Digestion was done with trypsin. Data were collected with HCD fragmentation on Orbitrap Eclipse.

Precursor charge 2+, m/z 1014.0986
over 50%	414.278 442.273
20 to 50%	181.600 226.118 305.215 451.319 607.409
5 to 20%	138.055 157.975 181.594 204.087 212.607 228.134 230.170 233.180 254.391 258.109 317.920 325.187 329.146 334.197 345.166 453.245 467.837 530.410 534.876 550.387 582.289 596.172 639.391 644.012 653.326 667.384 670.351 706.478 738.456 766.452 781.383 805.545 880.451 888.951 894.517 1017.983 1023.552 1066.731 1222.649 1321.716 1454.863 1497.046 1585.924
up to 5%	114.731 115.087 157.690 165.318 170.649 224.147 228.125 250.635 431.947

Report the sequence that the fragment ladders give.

The uncharged mass of the precursor at m/z 1014.0986 (2+) is 2026.183 Da.

From the C-terminus, the y series, with water plus one proton (19.018) as its origin:
y1 451.319: +432.301 = K(+304.21)
y2 550.387: +99.068 = V
y3 607.409: +57.022 = G
y4 706.478: +99.069 = V
y5 805.545: +99.067 = V
y? 1585.924: +780.379 = a stretch that the mass alone does not identify
From the final y ion to the whole peptide (MH+): 441.27 = H with the terminal +304.21

b series, reading in from the N-terminus, initial value a proton (1.007):
b1 442.273: +441.266 = H with the terminal +304.21
b3 667.384: +225.111 = maybe P + Q; order not shown
b4 766.452: +99.068 = V
b5 894.517: +128.065 = Q
b6 1023.552: +129.035 = E
b8 1222.649: +199.097 = maybe A + Q; order not shown
b9 1321.716: +99.067 = V

These singly charged ions give only part of the sequence: [TMTpro]-H(225.111 Da)VQE(199.097 Da)VVGVK[TMTpro].

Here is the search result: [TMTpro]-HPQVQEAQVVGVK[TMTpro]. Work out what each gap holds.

- PQ: calculated 225.111, observed 225.111
- AQ: calculated 199.096, observed 199.097
Its calculated mass is 2026.182 Da, and the precursor gives 2026.183.

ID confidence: 0.99
Annotated peaks:
| m/z | ion |
|---|---|
| 226.118 | internal PQ |
| 228.134 | internal QV |
| 258.109 | internal QE |
| 305.215 | whole tag |
| 325.187 | internal PQV |
| 329.146 | internal QEA |
| 414.278 | a(1) |
| 442.273 | b(1) |
| 451.319 | y(1) |
| 453.245 | internal PQVQ |
| 550.387 | y(2) |
| 582.289 | internal PQVQE |
| 607.409 | y(3) |
| 639.391 | a(3) |
| 653.326 | internal PQVQEA |
| 667.384 | b(3) |
| 706.478 | y(4) |
| 738.456 | a(4) |
| 766.452 | b(4) |
| 805.545 | y(5) |
| 894.517 | b(5) |
| 1023.552 | b(6) |
| 1222.649 | b(8) |
| 1321.716 | b(9) |
| 1585.924 | y(12) |